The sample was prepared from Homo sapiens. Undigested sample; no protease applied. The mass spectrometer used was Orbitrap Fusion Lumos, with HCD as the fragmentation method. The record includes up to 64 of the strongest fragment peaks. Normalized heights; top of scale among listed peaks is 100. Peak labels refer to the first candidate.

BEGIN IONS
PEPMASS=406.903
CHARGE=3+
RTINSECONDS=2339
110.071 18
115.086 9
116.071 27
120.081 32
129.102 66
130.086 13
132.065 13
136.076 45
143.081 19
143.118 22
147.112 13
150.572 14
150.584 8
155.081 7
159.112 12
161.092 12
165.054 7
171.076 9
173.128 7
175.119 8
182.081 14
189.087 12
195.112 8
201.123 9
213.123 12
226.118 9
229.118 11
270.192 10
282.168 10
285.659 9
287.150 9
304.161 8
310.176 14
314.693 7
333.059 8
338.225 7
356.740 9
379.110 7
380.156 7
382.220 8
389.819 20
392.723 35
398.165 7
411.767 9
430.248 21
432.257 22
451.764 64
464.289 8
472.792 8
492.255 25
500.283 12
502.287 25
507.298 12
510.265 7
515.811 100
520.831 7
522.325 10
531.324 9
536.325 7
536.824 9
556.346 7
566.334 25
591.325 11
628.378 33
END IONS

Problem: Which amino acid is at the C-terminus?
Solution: Lysine, written K.

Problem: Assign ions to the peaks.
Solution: [(120.081, "imm(F)"), (129.102, "y1-H2O"), (130.086, "y1-NH3"), (147.112, "y1"), (161.092, "a2"), (171.076, "b2-H2O"), (189.087, "b2"), (314.693, "y5++"), (432.257, "y3"), (492.255, "b4"), (507.298, "y8-NH3++"), (515.811, "y8++"), (531.324, "y4"), (566.334, "y9++"), (591.325, "b5"), (628.378, "y5")]

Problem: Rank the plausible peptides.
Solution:
- STFRVPVERK (99%)